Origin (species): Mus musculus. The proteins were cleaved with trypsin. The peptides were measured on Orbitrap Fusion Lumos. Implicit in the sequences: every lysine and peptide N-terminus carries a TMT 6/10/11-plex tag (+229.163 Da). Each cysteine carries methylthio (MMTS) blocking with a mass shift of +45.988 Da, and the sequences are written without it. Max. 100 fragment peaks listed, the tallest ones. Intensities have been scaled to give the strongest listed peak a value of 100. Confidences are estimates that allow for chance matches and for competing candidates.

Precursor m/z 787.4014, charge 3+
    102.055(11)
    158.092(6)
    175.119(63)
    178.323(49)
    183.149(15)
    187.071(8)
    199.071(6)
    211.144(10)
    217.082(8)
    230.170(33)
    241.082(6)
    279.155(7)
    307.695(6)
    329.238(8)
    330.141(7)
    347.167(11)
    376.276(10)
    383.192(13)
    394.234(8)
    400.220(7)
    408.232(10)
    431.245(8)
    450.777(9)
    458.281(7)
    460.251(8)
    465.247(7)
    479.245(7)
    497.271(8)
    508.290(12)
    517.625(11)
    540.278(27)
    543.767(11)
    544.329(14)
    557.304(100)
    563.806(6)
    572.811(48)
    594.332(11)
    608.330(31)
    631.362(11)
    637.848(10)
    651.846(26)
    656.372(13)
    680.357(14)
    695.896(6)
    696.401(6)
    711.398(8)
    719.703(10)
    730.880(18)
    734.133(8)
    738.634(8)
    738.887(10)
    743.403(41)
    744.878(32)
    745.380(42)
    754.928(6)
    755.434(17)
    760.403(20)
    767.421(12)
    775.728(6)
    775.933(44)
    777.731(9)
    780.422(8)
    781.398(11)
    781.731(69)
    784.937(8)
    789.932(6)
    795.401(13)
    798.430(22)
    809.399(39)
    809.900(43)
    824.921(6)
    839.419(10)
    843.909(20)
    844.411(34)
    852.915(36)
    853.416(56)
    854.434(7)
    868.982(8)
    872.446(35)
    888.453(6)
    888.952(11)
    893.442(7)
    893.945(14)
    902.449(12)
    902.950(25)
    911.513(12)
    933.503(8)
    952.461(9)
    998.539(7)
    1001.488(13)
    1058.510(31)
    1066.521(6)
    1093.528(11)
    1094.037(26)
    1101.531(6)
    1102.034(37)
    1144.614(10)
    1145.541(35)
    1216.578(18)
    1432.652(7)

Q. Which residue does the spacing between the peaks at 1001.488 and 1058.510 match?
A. The difference is 57.022, which corresponds to glycine (G), residue mass 57.021.

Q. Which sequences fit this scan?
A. VERGGSISEASGEESVPLGDR (prob. 99%)

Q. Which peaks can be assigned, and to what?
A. Imm-E = 102.055, y1-17 = 158.092, y1 = 175.119, internal PL-28 = 183.149, internal GE = 187.071, internal SE-18 = 199.071, internal PL = 211.144, internal SE = 217.082, whole tag = 230.170, y5^2 = 279.155, b3^2 = 307.695, b1 = 329.238, y3-17 = 330.141, y3 = 347.167, internal PLGD = 383.192, b6^2 = 408.232, b2 = 458.281, y4 = 460.251, b8^2 = 508.290, y5-17 = 540.278, y5 = 557.304, b9-18^2 = 563.806, b9^2 = 572.811, b10^2 = 608.330, b11^2 = 651.846, y6 = 656.372, b12^2 = 680.357, b5-17 = 711.398, y7 = 743.403, b13^2 = 744.878, b13^2 iso1 = 745.380, prec-18^3 = 781.398, prec-17^3 = 781.731, b6-17 = 798.430, b14^2 = 809.399, b14^2 iso1 = 809.900, b15-18^2 = 843.909, b15-18^2 iso1 = 844.411, b15^2 = 852.915, b15^2 iso1 = 853.416, y8-18 = 854.434, y8 = 872.446, b16-18^2 = 893.442, b16-18^2 iso1 = 893.945, b16^2 = 902.449, b16^2 iso1 = 902.950, b7-17 = 911.513, b8-17 = 998.539, y9 = 1001.488, y10 = 1058.510, b9 = 1144.614, y11 = 1145.541, y12 = 1216.578, y14 = 1432.652

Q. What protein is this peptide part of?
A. Junctional sarcoplasmic reticulum protein 1 (Jsrp1, Q3MI48), residues 218 to 238.

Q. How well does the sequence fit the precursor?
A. Computed m/z 787.4012, giving +0.2 ppm error.